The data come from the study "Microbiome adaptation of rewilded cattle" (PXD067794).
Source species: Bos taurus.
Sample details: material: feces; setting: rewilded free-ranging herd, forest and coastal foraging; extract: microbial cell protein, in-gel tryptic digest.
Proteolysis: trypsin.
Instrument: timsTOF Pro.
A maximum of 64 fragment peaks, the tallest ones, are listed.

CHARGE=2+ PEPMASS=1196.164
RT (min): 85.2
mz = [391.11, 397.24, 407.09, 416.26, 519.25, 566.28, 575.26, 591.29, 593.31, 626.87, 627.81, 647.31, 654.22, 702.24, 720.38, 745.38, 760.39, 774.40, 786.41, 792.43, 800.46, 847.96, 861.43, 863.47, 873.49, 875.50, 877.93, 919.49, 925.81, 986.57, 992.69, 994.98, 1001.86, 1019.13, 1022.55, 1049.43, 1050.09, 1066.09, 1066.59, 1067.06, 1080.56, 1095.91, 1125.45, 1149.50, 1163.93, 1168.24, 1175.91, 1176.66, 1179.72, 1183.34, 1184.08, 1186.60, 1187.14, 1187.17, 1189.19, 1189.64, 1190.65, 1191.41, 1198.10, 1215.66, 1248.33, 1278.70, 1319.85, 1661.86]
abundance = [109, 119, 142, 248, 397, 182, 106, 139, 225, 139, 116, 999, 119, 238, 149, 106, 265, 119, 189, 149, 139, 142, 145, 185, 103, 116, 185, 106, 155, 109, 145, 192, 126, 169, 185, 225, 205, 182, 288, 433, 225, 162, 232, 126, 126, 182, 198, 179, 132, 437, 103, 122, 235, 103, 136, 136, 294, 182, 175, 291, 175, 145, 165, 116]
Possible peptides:
1. IFSPFSIASLLTQILLGAGGETR 0.90
Chemical formula: C110H179N27O32 | Explained intensity: 28% | Bonds covered: 9 of 22 | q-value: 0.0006 | Neutral mass: 2390.313 Da | Peptide ends: one end was not made by the enzyme
Annotation: 519.25 (y5+), 647.31 (y7+), 760.39 (y8+), 792.43 (b7+), 800.46 (y16++), 863.47 (b8+), 873.49 (y9+), 986.57 (y10+), 1066.09 (y21++), 1066.59 (y21++ 13C), 1176.66 (b11+), 1187.17 (p-H2O++), 1215.66 (y12+)